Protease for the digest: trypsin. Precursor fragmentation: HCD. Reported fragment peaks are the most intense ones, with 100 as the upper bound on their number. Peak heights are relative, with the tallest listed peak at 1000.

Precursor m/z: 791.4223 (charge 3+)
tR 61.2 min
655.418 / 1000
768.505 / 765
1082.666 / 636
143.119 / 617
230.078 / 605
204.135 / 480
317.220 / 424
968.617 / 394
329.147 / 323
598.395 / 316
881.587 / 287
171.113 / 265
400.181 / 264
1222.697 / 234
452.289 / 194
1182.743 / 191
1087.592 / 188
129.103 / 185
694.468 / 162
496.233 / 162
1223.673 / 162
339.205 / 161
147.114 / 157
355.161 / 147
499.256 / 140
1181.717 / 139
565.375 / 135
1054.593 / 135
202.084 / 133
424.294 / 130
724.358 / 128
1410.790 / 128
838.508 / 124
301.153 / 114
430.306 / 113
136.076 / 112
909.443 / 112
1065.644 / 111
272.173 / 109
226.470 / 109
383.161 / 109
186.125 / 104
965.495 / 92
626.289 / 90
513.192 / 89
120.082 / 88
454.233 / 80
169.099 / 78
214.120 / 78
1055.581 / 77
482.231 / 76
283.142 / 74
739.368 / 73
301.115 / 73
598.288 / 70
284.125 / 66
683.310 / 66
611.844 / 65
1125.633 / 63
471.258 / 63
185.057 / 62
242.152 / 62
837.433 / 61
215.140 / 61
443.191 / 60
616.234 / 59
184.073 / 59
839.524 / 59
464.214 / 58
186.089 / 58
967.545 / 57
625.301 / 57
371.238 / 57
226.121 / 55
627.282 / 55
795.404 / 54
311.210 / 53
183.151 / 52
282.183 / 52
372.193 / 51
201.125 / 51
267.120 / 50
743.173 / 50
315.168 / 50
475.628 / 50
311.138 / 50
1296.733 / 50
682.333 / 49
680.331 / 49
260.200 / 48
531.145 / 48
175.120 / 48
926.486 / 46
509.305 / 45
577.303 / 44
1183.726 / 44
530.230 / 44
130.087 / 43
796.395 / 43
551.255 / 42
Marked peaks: 175.120 is y1, 272.173 is y2, 371.238 is y3, 186.125 is y3++, 694.468 is y6, 838.508 is y8, 967.545 is y9, 1054.593 is y10, 1125.633 is y11, 1222.697 is y12, 611.844 is y12++, 186.089 is b2, 283.142 is b3, 909.443 is b9
Putative peptide: ANPGPETIELQPASEGSPLLVPR
Confidence: probable, 90%
Molecular formula: C104H170N28O35
Calculated mass: 2371.2383 Da
Mass error: +2.8 ppm
Share of listed intensity explained: 10%
Cleavages seen: 12 of 22
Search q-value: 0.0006
Cleavage: one end was not made by the enzyme